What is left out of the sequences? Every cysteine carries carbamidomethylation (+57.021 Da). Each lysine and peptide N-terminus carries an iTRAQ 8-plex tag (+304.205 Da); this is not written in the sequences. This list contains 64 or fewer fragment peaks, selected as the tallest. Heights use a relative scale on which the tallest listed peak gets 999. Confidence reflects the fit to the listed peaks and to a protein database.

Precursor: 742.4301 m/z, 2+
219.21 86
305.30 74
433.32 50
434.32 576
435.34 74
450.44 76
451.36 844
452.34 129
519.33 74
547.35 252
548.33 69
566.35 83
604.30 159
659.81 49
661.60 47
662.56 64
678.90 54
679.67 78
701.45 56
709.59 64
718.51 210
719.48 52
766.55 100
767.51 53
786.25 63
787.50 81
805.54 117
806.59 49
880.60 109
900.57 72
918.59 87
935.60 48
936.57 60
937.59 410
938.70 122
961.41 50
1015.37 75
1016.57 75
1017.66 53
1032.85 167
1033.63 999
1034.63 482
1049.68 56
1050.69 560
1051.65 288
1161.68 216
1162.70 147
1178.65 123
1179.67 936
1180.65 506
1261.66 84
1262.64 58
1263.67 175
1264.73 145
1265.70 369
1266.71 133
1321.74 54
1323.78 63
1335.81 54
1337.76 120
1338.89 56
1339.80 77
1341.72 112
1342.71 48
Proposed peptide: ELGNSLDK
Match confidence: secure, 99%
Other candidates: -
Modifications: only the fixed ones
Calculated mass: 1482.8503 Da
Precursor error: -3.2 ppm
Bonds covered: 7 of 7
Source protein: U4/U6 small nuclear ribonucleoprotein Prp31 (Prpf31, A6KS26)
Protein positions: 141-148
Observed mass: 1482.846 Da
Residues the ladder does not order: none
Peak assignments: y1+ 451.36; y2+ 566.35; y3+ 679.67; y4+ 766.55; y5+ 880.60; y6+ 937.59; y7+ 1050.69; b1+ 434.32; b2+ 547.35; b3+ 604.30; b4+ 718.51; b5+ 805.54; b6+ 918.59; b7+ 1033.63; y1-H2O+ 433.32; y3-H2O+ 661.60; y3-NH3+ 662.56; b4-NH3+ 701.45; b5-H2O+ 787.50; b6-H2O+ 900.57; b7-NH3+ 1016.57; a2+ 519.33; b1+ iso1 435.34; y1+ iso1 452.34; b4+ iso1 719.48; y4+ iso1 767.51; b5+ iso1 806.59; y6+ iso1 938.70; b7-NH3+ iso1 1017.66; b7+ iso1 1034.63; y7+ iso1 1051.65

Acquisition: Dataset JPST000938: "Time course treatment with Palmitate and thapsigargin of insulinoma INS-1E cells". Sample: Rattus rattus. Proteins were digested with trypsin. Setup: LTQ Orbitrap Velos, CID. Fragments were measured at unit resolution, so match them within 0.5 m/z.